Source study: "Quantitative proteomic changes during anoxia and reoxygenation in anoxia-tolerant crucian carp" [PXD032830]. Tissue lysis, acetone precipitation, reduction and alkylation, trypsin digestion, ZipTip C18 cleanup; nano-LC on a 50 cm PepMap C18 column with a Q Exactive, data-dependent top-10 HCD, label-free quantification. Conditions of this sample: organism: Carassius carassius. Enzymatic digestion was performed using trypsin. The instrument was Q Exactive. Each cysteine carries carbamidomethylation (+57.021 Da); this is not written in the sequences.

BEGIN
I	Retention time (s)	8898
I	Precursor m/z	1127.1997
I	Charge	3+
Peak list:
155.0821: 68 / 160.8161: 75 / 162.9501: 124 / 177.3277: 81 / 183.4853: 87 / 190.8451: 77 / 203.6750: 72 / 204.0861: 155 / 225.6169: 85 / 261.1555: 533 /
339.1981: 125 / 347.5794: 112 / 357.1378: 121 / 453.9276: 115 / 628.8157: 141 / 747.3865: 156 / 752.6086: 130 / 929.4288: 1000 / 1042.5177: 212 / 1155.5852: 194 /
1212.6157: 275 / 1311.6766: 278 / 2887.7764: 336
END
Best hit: RGAQQLCDILGVSASELGEGGEDGSFWDALGGK
How sure: about even
Could also be: n/a
Observed mass: 3378.577 Da
Peak labels: [(261.16, "y3+"), (929.43, "b8+"), (1042.52, "b9+"), (1155.59, "b10+"), (1212.62, "b11+"), (1311.68, "b12+")]